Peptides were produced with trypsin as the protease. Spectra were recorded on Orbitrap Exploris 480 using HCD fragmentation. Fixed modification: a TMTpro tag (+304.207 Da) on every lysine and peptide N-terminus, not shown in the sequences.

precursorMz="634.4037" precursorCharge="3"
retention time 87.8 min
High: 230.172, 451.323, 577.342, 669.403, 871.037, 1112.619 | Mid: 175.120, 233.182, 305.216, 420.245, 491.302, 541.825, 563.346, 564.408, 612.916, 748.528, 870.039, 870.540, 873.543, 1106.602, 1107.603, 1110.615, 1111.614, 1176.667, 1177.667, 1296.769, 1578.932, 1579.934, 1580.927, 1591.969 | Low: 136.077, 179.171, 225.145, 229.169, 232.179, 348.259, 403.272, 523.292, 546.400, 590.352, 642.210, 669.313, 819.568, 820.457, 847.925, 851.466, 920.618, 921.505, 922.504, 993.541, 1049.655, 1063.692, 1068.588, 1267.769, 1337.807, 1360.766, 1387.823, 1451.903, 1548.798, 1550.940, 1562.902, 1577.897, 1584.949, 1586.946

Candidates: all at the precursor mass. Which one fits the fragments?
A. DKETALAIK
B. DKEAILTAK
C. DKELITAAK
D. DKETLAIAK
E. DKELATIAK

Best fit: A

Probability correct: 0.99
Fragment assignments: [(305.216, "cleaved tag"), (420.245, "b_1"), (451.323, "y_1"), (491.302, "b_3++"), (541.825, "b_4++"), (546.400, "y_2-H2O"), (564.408, "y_2"), (577.342, "b_5++"), (669.403, "b_7++"), (748.528, "y_4"), (819.568, "y_5"), (920.618, "y_6"), (1049.655, "y_7"), (1337.807, "b_7")]